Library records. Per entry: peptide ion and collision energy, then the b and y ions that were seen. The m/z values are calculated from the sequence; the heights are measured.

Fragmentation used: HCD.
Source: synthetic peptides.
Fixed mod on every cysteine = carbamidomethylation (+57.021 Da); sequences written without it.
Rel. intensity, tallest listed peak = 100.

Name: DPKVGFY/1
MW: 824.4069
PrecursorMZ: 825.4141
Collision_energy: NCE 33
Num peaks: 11
182.081 4 y1+
213.087 22 b2+
329.150 10 y2+
341.182 45 b3+
386.171 2 y3+
440.250 49 b4+
485.239 10 y4+
497.272 14 b5+
613.334 20 y5+
644.340 16 b6+
710.387 100 y6+

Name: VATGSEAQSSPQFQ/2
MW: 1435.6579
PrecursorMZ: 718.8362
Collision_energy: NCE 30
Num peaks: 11
147.076 100 y1+
171.113 2 b2+
294.145 69 y2+
329.182 3 b4+
519.256 68 y4+
606.288 14 y5+
744.352 10 b8+
831.384 5 b9+
918.416 11 b10+
1143.528 12 b12+
1290.596 4 b13+

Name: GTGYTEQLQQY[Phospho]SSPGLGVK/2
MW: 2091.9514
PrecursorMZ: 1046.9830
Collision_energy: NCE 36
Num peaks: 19
147.113 10 y1+
159.076 3 b2+
216.098 1 b3+
246.181 5 y2+
303.203 27 y3+
379.161 2 b4+
416.287 9 y4+
473.308 8 y5+
480.209 4 b5+
570.361 100 y6+
609.251 1 b6+
657.393 18 y7+
737.310 4 b7+
744.425 22 y8+
850.394 3 b8+
987.455 17 y9+
1115.513 6 y10+
1243.572 1 y11+
1356.656 11 y12+

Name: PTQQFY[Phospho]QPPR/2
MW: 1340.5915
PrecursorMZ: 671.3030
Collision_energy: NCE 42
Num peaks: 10
175.119 70 y1+
199.108 16 b2+
272.172 26 y2+
327.166 12 b3+
369.224 100 y3+
455.225 5 b4+
497.283 18 y4+
740.313 24 y5+
887.381 37 y6+
1244.546 7 y9+

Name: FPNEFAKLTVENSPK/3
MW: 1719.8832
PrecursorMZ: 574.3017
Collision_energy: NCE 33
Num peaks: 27
147.113 17 y1+
244.166 60 y2+
245.128 18 b2+
331.198 17 y3+
337.179 4 y6++
359.171 5 b3+
387.703 3 y7++
445.241 27 y4+
474.253 5 b8++
488.214 28 b4+
508.293 10 y9++
524.777 2 b9++
543.811 10 y10++
574.283 69 y5+
617.346 24 y11++
635.282 7 b5+
673.352 61 y6+
681.867 22 y12++
706.320 14 b6+
738.888 75 y13++
774.399 100 y7+
787.415 66 y14++
834.414 9 b7+
887.483 49 y8+
1015.578 14 y9+
1086.615 13 y10+
1233.684 8 y11+

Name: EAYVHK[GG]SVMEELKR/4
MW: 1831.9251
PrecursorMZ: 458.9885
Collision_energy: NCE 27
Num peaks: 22
175.119 11 y1+
201.087 4 b2+
208.653 29 y3++
273.174 8 y4++
303.214 13 y2+
337.695 4 y5++
403.215 36 y6++
411.892 15 y9+++
416.298 14 y3+
452.750 17 y7++
457.578 100 y10+++
490.601 75 y11+++
496.266 33 y8++
544.956 85 y12+++
568.635 23 y13+++
617.335 17 y9++
674.383 34 y5+
685.864 23 y10++
735.398 6 y11++
805.424 25 y6+
904.492 3 y7+
991.524 3 y8+

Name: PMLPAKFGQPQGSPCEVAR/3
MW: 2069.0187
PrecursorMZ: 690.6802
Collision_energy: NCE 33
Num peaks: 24
175.119 18 y1+
229.101 100 b2+
246.156 6 y2+
342.185 28 b3+
345.224 5 y3+
366.179 9 y6++
550.761 20 y10++
634.298 6 y5+
731.350 45 y6+
780.883 11 y14++
798.887 9 b15++
816.402 8 y15++
818.383 14 y7+
864.928 43 y16++
875.404 50 y8+
921.470 19 y17++
948.461 4 b18++
970.518 10 b9+
986.990 7 y18++
1003.463 13 y9+
1100.515 87 y10+
1228.574 6 y11+
1285.595 17 y12+
1432.664 18 y13+

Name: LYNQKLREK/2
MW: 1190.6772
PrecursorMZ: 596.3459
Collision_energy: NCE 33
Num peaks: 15
147.113 7 y1+
277.155 20 b2+
391.198 9 b3+
401.251 7 y6++
432.257 27 y3+
458.272 48 y7++
458.772 20 b7++
523.293 11 b8++
539.804 64 y8++
545.341 34 y4+
673.436 43 y5+
801.494 32 y6+
915.537 100 y7+
916.536 32 b7+
1078.600 14 y8+

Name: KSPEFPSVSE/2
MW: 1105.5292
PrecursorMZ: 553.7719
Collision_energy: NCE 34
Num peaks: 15
148.060 52 y1+
216.134 5 b2+
235.092 100 y2+
334.161 3 y3+
343.679 2 b6++
387.195 2 b7++
421.193 1 y4+
442.230 4 b4+
480.245 1 b9++
518.246 15 y5+
589.298 14 b5+
665.314 2 y6+
773.383 11 b7+
872.451 14 b8+
959.483 3 b9+

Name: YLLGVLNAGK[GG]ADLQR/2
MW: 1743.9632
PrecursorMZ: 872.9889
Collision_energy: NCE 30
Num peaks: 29
175.119 10 y1+
277.155 48 b2+
303.178 7 y2+
390.239 8 b3+
416.262 22 y3+
447.260 23 b4+
451.246 2 y7++
486.765 3 y8++
531.289 12 y4+
543.786 5 y9++
546.329 23 b5+
600.328 16 y10++
602.326 23 y5+
649.862 5 y11++
659.413 6 b6+
678.373 18 y12++
734.915 34 y13++
773.456 2 b7+
791.457 3 y14++
844.464 16 y6+
901.485 65 y7+
972.522 47 y8+
1086.565 92 y9+
1143.652 5 b10+
1199.649 100 y10+
1298.718 13 y11+
1329.716 2 b12+
1355.739 36 y12+
1468.823 13 y13+